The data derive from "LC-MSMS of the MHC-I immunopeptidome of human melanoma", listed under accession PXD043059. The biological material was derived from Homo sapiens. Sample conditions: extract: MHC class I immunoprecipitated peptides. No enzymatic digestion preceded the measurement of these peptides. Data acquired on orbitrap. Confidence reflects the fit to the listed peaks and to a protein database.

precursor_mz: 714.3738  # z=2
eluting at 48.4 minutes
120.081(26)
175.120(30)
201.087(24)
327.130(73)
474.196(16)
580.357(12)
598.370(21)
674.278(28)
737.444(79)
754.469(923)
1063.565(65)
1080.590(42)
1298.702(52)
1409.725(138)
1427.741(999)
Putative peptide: EAFPNDPRVINR - very likely, 90%
Mods: none; Matched intensity: 94%; Backbone bonds with an ion: 5 of 11; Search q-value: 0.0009; Residues the ladder does not order: P4-D6, P7-N11
Peak identities: precursor = 1427.741, y6 = 754.469, y6-NH3 = 737.444, internal PND = 327.130, y9-NH3 = 1063.565, y11 = 1298.702, y9 = 1080.590, y1 = 175.120, b6 = 674.278, immonium F = 120.081, b2 = 201.087, internal FPND = 474.196, internal PRVIN = 580.357